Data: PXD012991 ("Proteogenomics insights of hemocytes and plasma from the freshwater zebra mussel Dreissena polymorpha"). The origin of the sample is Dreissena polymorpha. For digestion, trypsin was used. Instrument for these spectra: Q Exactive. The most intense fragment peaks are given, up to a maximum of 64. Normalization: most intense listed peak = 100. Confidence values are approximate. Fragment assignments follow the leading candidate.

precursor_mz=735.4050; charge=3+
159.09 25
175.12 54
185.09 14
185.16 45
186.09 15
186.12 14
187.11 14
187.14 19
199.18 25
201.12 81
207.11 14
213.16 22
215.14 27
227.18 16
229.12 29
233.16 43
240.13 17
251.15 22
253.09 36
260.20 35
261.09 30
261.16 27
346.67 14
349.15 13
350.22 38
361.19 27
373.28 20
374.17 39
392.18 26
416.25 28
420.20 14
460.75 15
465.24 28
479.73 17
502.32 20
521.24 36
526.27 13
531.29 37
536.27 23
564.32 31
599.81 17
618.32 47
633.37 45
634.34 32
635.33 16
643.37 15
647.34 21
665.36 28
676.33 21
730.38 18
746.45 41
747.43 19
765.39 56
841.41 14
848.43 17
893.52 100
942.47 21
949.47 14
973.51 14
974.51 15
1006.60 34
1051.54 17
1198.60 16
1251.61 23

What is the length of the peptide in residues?
18 residues long.

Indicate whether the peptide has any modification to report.
No.

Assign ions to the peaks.
260.20: y(2)
373.28: y(3)
187.14: y(3)^2
502.32: y(4)
633.37: y(5)
746.45: y(6)
893.52: y(7)
1006.60: y(8)
213.16: b(2)
350.22: b(3)
465.24: b(4)
564.32: b(5)
665.36: b(6)
1051.54: b(9)
526.27: b(9)^2
1198.60: b(10)
599.81: b(10)^2
647.34: b(6)-H2O
185.16: a(2)
374.17: int(IME)
521.24: int(FIME)

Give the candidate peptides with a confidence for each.
VLHDVTKEEFIFIMEILK, probability 0.99

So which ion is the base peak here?
Ion: y(7). m/z: 893.52. Corresponds to the last 7 residues (FIMEILK), charge 1+.

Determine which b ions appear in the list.
b2, b3, b4, b5, b6, b9 and b10.

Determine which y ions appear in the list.
y2, y3, y4, y5, y6, y7 and y8.

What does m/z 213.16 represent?
At m/z 213.16: b(2), corresponding to the first 2 residues (VL), charge 1+.